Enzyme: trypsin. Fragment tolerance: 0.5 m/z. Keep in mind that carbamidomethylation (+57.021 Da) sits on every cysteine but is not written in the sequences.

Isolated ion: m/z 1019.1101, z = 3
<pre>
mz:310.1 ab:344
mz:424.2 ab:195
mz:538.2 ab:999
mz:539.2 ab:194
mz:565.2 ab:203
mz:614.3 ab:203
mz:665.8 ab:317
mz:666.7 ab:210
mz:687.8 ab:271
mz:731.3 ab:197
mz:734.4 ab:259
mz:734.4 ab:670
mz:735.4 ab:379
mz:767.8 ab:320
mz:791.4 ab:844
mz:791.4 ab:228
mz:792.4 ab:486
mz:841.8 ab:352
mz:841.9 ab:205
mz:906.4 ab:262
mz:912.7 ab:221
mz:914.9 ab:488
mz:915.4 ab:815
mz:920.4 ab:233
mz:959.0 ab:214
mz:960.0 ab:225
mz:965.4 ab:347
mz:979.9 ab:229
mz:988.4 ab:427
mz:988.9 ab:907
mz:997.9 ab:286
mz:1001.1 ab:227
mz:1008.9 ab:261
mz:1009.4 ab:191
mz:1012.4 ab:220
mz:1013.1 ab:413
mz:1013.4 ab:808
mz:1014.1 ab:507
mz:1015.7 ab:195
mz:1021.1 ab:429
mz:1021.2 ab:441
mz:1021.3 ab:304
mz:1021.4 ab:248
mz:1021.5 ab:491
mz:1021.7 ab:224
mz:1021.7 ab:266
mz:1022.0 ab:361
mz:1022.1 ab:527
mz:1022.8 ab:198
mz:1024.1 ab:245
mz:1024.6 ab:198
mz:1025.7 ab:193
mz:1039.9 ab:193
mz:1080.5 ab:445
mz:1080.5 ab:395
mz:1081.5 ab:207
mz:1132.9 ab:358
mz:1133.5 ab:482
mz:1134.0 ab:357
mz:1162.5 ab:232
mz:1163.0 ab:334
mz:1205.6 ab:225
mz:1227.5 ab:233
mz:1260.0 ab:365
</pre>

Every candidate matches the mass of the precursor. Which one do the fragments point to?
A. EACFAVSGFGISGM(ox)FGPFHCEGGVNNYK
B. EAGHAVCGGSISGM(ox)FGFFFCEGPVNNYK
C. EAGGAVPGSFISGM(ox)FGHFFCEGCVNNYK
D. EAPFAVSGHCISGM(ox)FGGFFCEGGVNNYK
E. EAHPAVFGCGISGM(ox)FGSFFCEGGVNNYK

Option B: EAGHAVCGGSISGM(ox)FGFFFCEGPVNNYK. How many b and y ions does each candidate match? 7 for A, 20 for B, 3 for C, 6 for D and 8 for E.

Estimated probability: 99%
Fragment annotation:
mz,ion
538.2,y(4)
988.9,b(19)²⁺
791.4,y(7)
915.4,b(18)²⁺
1013.4,parent-H2O³⁺
734.4,y(6)
1021.5,b(11)-H2O
1133.5,b(21)²⁺
1080.5,y(9)
735.4,y(6) isotope
841.8,b(17)²⁺
965.4,y(16)²⁺
310.1,y(2)
767.8,b(16)²⁺
665.8,b(14)²⁺
687.8,y(11)²⁺
1008.9,y(17)²⁺
920.4,y(8)
1227.5,y(10)
565.2,b(6)
614.3,y(10)²⁺
424.2,y(3)
539.2,y(4) isotope